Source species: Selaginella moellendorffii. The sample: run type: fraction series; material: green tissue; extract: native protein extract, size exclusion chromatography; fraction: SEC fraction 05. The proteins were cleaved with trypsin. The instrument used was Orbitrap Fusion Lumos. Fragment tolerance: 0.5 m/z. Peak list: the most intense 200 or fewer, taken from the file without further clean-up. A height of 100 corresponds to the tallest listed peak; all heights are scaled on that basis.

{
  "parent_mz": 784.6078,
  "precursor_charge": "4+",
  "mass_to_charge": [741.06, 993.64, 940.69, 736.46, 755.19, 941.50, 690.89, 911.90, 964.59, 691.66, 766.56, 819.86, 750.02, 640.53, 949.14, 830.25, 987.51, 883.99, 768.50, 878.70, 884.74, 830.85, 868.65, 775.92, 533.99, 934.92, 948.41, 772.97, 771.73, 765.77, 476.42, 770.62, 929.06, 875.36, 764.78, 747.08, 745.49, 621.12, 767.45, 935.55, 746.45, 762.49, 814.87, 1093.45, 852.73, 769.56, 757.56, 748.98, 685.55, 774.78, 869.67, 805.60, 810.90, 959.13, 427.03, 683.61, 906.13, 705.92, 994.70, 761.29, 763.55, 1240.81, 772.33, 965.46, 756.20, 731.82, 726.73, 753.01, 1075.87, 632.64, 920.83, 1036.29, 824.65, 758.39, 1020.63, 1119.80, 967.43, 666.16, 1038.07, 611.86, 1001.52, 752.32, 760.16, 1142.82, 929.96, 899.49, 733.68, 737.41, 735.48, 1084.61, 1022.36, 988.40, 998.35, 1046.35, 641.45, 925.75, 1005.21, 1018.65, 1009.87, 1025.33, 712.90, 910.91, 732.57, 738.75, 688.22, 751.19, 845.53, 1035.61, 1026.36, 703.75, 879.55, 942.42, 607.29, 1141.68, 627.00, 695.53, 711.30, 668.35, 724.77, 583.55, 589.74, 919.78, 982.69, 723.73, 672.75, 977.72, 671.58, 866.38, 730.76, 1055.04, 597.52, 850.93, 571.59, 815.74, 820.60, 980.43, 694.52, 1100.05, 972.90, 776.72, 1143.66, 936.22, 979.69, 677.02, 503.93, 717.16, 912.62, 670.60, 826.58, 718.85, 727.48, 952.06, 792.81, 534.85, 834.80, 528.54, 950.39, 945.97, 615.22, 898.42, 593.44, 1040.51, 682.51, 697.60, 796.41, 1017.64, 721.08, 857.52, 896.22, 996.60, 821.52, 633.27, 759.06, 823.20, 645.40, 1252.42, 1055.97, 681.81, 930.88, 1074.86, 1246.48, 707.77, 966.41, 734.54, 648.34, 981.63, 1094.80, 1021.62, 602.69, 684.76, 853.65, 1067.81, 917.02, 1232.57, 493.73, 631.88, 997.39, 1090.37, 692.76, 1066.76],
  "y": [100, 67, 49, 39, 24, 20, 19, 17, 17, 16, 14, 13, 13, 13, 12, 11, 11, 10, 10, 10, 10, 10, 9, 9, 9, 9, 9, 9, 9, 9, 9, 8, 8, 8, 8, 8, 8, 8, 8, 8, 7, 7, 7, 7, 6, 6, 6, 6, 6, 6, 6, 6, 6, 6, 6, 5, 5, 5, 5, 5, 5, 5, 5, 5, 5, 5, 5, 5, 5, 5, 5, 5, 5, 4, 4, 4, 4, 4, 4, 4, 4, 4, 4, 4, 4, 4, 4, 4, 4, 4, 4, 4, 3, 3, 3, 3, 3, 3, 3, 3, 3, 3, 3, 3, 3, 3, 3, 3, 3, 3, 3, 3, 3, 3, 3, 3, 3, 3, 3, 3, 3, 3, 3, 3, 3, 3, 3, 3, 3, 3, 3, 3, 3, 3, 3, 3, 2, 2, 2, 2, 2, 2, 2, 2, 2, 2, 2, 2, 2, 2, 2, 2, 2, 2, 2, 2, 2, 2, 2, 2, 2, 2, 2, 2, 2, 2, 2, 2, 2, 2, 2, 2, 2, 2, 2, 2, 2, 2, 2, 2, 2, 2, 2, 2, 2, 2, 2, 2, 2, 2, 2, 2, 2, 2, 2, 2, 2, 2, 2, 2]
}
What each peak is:
476.42: y8²⁺
533.99: y9²⁺
640.53: y11²⁺
690.89: y12²⁺
741.06: b14-H2O²⁺ or y19-H2O³⁺
750.02: b14²⁺
755.19: y6 or y13²⁺
761.29: b8
819.86: y14²⁺
830.25: y21³⁺
868.65: y22³⁺
878.70: b16²⁺
883.99: y15²⁺
929.06: b17²⁺
940.69: y24³⁺
948.41: y16²⁺
Assignment: ASSASEDIHENVEEEQTNVDVPHQVSER (firm)
Chemical formula: C127H199N39O54
Source protein: Uncharacterized protein (SELMODRAFT_446268, D8SPZ7)
Location: 7056-7083
Protein's organism: Selaginella moellendorffii
Measured neutral mass: 3134.402 Da